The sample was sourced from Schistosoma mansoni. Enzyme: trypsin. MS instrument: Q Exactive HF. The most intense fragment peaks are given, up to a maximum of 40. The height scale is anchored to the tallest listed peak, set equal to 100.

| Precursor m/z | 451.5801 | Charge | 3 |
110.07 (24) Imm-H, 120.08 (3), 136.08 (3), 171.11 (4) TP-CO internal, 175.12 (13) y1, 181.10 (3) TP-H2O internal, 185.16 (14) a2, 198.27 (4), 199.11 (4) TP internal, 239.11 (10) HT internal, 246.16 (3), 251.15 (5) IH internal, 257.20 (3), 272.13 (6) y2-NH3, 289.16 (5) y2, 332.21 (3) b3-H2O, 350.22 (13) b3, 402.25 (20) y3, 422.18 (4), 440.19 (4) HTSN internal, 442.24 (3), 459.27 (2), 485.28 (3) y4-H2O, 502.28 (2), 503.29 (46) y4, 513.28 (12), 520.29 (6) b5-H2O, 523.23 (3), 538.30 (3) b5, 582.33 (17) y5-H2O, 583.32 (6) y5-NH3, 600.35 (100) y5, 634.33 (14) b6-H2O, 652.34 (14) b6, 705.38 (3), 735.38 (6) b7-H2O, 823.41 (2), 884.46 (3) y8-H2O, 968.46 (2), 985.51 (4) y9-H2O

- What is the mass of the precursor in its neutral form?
  The value is 1351.718 Da, the product of (m/z − 1.00728) and 3.

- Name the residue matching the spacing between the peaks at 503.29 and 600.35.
  Gap: 97.06 | Match: proline (P) | Residue mass: 97.05

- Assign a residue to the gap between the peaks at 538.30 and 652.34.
  Here the gap is 114.04, a match for asparagine (N) with its residue mass of 114.04.

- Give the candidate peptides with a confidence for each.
    VIHTSNTPTLNR [confident]

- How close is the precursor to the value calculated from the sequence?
  The m/z calculates to 451.5809, so the error is -1.7 ppm.

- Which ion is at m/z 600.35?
  The peak at m/z 600.35 comes from y5, that is, the last 5 residues (PTLNR), charge 1+.